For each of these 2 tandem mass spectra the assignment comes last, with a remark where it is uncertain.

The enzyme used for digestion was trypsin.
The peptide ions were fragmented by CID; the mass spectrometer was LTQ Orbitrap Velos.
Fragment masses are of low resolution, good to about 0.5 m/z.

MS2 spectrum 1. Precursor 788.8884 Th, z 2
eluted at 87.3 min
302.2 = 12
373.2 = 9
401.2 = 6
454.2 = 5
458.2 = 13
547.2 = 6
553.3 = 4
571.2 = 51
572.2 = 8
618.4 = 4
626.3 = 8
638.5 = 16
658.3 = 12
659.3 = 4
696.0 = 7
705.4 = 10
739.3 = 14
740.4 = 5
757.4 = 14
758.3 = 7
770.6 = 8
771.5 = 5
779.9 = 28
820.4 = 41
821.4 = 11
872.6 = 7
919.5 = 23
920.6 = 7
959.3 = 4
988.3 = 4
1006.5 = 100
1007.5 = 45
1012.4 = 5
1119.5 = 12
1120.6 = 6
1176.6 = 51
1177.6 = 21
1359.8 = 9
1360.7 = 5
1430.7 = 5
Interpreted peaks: none made
Hits: none found
Neutral mass: 1575.762 Da

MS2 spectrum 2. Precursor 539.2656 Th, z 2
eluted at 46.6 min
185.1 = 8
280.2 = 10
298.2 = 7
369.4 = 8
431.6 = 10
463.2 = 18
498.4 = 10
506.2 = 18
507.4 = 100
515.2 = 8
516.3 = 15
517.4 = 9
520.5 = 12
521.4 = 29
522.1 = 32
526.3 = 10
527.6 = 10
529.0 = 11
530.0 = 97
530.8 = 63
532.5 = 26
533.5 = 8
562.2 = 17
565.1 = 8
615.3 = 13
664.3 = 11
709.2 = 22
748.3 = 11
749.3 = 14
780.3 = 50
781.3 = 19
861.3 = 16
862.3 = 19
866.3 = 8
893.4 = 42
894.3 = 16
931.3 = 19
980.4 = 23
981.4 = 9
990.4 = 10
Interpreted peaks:
463.2  y4
562.2  y5 +V
709.2  y6 +M(ox)
780.3  y7 +A
893.4  y8 +L
980.4  y9 +S
185.1  b2 +PS
298.2  b3 +L
516.3  b5 +AM(ox)
615.3  b6 +V
931.3  b9 +NSD
280.2  b3-H2O
530.0  parent-H2O^2
781.3  y7 iso1
894.3  y8 iso1
981.4  y9 iso1
Hits:
* PSLAM(ox)VNSDK [0.99]
Modified residues: oxidation on M5 | Calculated mass: 1076.5172 Da | Mass error: -0.5 ppm | Bonds covered: 7 of 9 | Neutral mass: 1076.517 Da | Residues the ladder does not order: N7-D9